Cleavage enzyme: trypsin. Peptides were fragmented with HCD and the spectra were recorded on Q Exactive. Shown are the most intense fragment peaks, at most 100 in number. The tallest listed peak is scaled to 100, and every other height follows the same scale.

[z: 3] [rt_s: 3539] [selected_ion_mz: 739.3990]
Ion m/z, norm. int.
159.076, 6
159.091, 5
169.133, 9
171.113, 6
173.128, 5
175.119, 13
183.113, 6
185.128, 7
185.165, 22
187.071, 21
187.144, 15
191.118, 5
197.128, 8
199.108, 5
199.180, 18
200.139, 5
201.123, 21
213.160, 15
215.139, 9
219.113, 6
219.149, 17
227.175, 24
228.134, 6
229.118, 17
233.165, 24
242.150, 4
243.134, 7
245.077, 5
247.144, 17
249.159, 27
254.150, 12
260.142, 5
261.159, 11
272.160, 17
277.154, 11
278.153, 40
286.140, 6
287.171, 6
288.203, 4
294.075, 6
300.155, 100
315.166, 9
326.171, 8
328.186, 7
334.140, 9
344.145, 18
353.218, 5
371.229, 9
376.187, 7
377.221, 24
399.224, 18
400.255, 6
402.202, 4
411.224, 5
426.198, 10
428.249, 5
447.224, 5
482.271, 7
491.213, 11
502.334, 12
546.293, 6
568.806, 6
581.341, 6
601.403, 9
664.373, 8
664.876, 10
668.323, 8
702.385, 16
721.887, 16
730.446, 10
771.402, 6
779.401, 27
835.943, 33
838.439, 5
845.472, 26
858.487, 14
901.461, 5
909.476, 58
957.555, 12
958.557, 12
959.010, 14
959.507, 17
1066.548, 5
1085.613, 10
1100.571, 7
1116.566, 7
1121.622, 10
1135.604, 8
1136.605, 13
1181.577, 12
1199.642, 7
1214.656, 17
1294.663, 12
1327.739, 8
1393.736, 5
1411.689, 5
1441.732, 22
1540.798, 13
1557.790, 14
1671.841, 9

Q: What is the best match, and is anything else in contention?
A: ADIVFLDDLEQVRPLDVMK
Match confidence: 0.99

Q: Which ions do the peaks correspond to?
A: a2 at 159.08; b2 at 187.07; y2-H2O at 260.14; a3 at 272.16; y2 at 278.15; b3 at 300.16; int. PLD at 326.17; int. DIV at 328.19; int. LDD at 344.15; a4 at 371.23; int. FLD at 376.19; y3 at 377.22; b4 at 399.22; int. RPLD at 482.27; int. FLDD at 491.21; b5 at 546.29; y11 2+ at 664.37; y11 2+ 13C at 664.88; y6 at 702.39; y12 2+ at 721.89; y13 2+ at 779.40; y14 2+ at 835.94; y7 at 858.49; y15 2+ at 909.48; y8 at 957.56; y8 13C at 958.56; y16 2+ at 959.01; y16 2+ 13C at 959.51; y9 at 1085.61; y10 at 1214.66; y11 at 1327.74; y13 at 1557.79

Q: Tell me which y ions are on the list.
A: y2, y3, y6, y7, y8, y9, y10, y11, y12, y13, y14, y15 and y16.